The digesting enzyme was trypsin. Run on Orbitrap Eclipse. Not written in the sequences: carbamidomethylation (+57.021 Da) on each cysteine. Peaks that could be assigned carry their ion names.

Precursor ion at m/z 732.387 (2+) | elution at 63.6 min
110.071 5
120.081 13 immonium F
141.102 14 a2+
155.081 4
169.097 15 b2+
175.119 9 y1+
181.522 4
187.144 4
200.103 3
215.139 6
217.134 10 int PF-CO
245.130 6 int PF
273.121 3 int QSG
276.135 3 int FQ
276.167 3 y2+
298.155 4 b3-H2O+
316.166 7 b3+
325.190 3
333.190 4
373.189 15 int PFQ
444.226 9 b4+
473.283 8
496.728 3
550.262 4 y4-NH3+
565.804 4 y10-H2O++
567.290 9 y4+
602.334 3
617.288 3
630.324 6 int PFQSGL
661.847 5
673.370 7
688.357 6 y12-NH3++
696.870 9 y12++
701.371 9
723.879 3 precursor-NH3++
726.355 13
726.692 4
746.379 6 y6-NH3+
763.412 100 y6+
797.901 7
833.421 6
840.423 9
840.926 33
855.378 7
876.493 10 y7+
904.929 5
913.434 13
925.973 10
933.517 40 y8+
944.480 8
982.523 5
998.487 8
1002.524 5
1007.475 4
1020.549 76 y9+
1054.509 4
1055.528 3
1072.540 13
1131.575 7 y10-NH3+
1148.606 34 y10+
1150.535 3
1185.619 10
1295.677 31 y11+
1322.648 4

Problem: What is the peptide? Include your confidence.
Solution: APFQSGLPVYQTR
Confidence: 99%
Likely co-fragmented peptide: QAGLCASNAHLQNELDNAIR (3+, m/z 732.36): b2+ 200.10, y4+ 473.28, y8+ 944.48, y9+ 1072.54, y10+ 1185.62